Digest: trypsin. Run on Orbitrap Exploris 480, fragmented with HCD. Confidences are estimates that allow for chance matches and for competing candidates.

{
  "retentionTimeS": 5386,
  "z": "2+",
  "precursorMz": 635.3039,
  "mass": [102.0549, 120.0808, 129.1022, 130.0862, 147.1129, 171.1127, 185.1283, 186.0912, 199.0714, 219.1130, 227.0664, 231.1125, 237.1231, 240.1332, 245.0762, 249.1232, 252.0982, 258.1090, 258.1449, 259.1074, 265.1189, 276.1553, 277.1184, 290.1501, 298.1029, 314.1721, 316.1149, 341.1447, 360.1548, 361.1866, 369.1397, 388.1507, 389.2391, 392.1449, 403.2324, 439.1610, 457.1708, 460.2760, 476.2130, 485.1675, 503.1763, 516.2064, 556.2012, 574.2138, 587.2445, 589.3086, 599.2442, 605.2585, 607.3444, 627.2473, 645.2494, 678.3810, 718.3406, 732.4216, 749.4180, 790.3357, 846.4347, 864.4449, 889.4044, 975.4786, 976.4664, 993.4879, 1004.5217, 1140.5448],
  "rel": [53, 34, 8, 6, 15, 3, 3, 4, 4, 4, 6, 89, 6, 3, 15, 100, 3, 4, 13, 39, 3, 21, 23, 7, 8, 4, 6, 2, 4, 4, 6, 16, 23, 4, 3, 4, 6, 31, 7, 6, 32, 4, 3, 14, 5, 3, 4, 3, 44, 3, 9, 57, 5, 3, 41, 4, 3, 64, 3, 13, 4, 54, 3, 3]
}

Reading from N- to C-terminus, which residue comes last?
K = lysine.

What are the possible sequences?
EFEDAAFALEK
Estimated probability: 0.99

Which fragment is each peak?
102.0549 -> a1, 120.0808 -> imm. F, 129.1022 -> y1-H2O, 130.0862 -> y1-NH3, 147.1129 -> y1, 185.1283 -> int AL, 219.1130 -> int AF, 227.0664 -> int ED-H2O, 245.0762 -> int ED, 249.1232 -> a2, 258.1090 -> int DAA, 258.1449 -> y2-H2O, 259.1074 -> b2-H2O, 276.1553 -> y2, 277.1184 -> b2, 290.1501 -> int AAF, 298.1029 -> int EDA-H2O, 314.1721 -> int ALE, 316.1149 -> int EDA, 361.1866 -> int AAFA, 388.1507 -> b3-H2O, 389.2391 -> y3, 392.1449 -> int FED, 403.2324 -> int AFAL, 460.2760 -> y4, 503.1763 -> b4-H2O, 574.2138 -> b5-H2O, 607.3444 -> y5, 645.2494 -> b6-H2O, 678.3810 -> y6, 749.4180 -> y7, 846.4347 -> y8-H2O, 864.4449 -> y8, 975.4786 -> y9-H2O, 976.4664 -> y9-NH3, 993.4879 -> y9

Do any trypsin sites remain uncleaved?
No missed cleavages.

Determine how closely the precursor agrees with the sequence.
The calculated value is m/z 635.3035, and the resulting error is +0.6 ppm.

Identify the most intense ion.
That peak, m/z 249.1232, is a2: the first 2 residues (EF), charge 1+, minus CO.

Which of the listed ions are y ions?
y1, y2, y3, y4, y5, y6, y7, y8 and y9.